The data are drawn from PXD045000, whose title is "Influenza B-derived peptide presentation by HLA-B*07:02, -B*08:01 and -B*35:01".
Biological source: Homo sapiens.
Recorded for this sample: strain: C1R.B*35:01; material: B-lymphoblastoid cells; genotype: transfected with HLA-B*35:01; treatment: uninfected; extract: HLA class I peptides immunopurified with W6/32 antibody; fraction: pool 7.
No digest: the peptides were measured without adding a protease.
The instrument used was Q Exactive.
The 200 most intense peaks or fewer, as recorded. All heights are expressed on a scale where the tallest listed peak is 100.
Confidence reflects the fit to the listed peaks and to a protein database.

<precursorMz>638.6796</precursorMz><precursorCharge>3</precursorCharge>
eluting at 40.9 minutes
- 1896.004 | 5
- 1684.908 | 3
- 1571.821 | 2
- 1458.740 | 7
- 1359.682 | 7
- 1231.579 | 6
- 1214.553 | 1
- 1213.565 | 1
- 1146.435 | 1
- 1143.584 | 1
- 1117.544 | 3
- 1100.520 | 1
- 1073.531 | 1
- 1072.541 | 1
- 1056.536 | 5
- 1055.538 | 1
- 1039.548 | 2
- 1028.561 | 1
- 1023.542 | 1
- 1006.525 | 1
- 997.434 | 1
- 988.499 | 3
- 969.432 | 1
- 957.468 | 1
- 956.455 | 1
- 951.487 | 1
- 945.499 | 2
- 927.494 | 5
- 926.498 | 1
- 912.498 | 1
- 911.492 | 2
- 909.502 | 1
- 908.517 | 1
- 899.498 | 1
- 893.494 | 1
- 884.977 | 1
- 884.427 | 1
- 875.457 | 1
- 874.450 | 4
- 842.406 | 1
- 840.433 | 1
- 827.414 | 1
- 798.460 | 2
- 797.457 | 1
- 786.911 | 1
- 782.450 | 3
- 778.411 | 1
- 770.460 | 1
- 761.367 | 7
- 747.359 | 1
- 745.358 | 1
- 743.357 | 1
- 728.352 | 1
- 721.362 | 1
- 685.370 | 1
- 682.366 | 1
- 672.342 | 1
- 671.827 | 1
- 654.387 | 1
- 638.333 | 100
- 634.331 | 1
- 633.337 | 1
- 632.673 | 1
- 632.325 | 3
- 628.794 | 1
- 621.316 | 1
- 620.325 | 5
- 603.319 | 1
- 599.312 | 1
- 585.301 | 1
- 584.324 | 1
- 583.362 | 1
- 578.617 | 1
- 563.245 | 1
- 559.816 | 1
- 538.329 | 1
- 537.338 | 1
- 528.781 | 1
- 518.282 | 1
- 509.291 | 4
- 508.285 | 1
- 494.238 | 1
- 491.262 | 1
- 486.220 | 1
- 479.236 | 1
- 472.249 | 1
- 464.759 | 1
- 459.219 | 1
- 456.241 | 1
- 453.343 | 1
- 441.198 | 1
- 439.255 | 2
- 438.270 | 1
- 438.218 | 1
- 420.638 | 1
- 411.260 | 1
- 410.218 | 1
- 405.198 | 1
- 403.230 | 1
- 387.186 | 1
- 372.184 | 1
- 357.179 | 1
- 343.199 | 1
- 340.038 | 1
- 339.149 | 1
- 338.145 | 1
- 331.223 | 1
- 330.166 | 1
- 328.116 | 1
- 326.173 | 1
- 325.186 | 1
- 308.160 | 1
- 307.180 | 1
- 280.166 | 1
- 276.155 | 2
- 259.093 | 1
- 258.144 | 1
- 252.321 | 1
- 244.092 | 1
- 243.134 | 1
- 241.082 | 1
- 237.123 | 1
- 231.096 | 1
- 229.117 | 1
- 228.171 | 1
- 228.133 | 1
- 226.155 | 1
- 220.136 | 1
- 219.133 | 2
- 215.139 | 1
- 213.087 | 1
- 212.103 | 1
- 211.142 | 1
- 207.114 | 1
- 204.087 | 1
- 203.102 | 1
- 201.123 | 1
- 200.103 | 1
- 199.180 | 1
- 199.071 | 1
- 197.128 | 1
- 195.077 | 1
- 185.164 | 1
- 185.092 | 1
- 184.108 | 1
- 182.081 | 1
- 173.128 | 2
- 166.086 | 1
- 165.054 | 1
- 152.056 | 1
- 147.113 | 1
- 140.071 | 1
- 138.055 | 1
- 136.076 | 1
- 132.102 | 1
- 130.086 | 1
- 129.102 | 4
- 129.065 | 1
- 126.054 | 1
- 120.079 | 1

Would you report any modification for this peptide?
Nope.

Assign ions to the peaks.
147.113 y1 +K, 276.155 y2 +E, 405.198 y3 +E, 203.102 y3^2+, 518.282 y4 +L, 632.325 y5 +N, 761.367 y6 +E, 874.450 y7 +L, 988.499 y8 +N, 1117.544 y9 +E, 1231.579 y10 +N, 1359.682 y11 +K, 1458.740 y12 +V, 1571.821 y13 +I, 1684.908 y14 +L, 343.199 b3 +QTL, 129.102 y1-18, 130.086 y1-17, 258.144 y2-18, 387.186 y3-18, 743.357 y6-18, 372.184 y6-18^2+, 1213.565 y10-18, 1214.553 y10-17, 671.827 y11-17^2+, 721.362 y12-17^2+, 884.977 y15-17^2+, 212.103 b2-18, 213.087 b2-17, 325.186 b3-18, 326.173 b3-17, 438.270 b4-18, 439.255 b4-17, 537.338 b5-18, 538.329 b5-17, 908.517 b8-18, 909.502 b8-17, 1023.542 b9-17, 633.337 b11-17^2+, 632.673 parent-18^3+, 197.128 internal TL-18, 215.139 internal TL, 228.133 internal NL, 228.171 internal VK, 231.096 internal EE-28, 241.082 internal EE-18, 243.134 internal LE, 244.092 internal NE, 259.093 internal EE, 357.179 internal ENL, 486.220 internal ENLE, 875.457 y7 M+1

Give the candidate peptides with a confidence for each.
QTLIVKNENLENLEEK
Assignment confidence: 0.99

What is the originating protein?
Glycoprotein integral membrane protein 1 (GINM1, Q9NU53), residues 89 to 104.

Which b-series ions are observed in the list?
b3.

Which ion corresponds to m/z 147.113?
You are looking at y1 at m/z 147.113, which corresponds to the last residue (K), charge 1+.

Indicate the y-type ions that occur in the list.
y1, y2, y3, y4, y5, y6, y7, y8, y9, y10, y11, y12, y13 and y14.